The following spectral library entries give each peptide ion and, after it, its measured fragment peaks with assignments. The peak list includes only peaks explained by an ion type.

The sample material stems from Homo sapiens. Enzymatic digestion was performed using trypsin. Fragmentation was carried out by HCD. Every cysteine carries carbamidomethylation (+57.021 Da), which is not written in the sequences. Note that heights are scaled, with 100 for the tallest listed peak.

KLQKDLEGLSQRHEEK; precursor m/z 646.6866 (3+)
```
147.113; 100% [y1]
258.145; 71% [y2-H2O]
276.156; 49% [y2]
387.188; 40% [y3-H2O]
641.018; 52% [precursor-NH3+++]
641.347; 69% [precursor-NH3+++ isotope]
663.341; 35% [y11++]
711.856; 25% [y12-H2O++]
720.859; 38% [y12++]
721.359; 39% [y12++ isotope]
776.385; 39% [y13-NH3++]
784.902; 38% [y13++]
808.415; 69% [y6-H2O]
840.436; 51% [y14-NH3++]
848.931; 34% [y14++]
849.433; 40% [y14++ isotope]
896.465; 33% [b15++]
905.489; 79% [y15++]
913.450; 45% [y7]
1026.539; 32% [y8]
```
Probability correct: 99%

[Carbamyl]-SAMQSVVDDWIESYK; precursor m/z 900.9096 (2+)
```
129.102; 7% [y1-H2O]
130.086; 5% [y1-NH3]
147.113; 13% [y1]
159.091; 16% [imm. W]
184.072; 100% [b2-H2O]
198.088; 9% [QS-H2O internal]
202.082; 42% [b2]
216.098; 10% [QS internal]
260.106; 28% [MQ internal]
302.114; 8% [DW internal]
305.128; 14% [a3]
310.177; 13% [y2]
330.166; 7% [IES internal]
331.144; 11% [AMQ internal]
333.123; 63% [b3]
397.208; 46% [y3]
417.140; 17% [DDW internal]
429.215; 7% [WIE internal]
461.184; 11% [b4]
508.240; 23% [y4-H2O]
516.213; 12% [VDDW internal]
526.250; 56% [y4]
530.198; 23% [b5-H2O]
548.216; 9% [b5]
639.335; 27% [y5]
825.414; 24% [y6]
940.442; 19% [y7]
1055.468; 49% [y8]
1154.535; 60% [y9]
1253.601; 23% [y10]
1340.640; 47% [y11]
```
Probability correct: 99%